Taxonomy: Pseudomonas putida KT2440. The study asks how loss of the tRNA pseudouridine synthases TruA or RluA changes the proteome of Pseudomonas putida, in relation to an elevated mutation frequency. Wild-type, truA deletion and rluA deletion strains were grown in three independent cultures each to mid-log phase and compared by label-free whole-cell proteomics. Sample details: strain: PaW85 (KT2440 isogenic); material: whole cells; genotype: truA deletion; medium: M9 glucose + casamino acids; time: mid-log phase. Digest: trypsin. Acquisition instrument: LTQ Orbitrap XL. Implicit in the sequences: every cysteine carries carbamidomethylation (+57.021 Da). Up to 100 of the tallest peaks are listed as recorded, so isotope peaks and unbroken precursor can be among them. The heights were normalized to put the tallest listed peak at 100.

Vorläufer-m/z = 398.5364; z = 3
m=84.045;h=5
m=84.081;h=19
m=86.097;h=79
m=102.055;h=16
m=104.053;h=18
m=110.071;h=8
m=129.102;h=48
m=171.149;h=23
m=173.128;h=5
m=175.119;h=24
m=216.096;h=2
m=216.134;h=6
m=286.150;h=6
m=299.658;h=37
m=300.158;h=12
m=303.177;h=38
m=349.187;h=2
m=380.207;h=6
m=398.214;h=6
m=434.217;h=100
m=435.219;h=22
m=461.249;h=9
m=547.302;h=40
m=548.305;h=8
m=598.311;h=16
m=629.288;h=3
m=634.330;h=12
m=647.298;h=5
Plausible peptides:
1. SKTNESLMQR: almost certain, 98%
Modifications: none | Chemical formula: C47H84N16O18S | Error: +0.3 ppm | Share of listed intensity explained: 70% | Cleavages seen: 6 of 9 | From protein: 5-aminovalerate aminotransferase DavT (davT, Q88RB9) | Protein's organism: Pseudomonas putida | Precursor neutral mass: 1192.587 Da
Explained peaks: 434.217 (y3), 86.097 (imm(L/I)), 547.302 (y4), 303.177 (y2), 175.119 (y1), 435.219 (y3 M+1), 84.081 (imm(K-NH3)), 104.053 (imm(M)), 102.055 (imm(E)), 634.330 (y5), 548.305 (y4 M+1), 216.134 (b2), 286.150 (y2-NH3), 84.045 (imm(E-H2O)), 647.298 (b6), 629.288 (b6-H2O), 216.096 (internal-TN)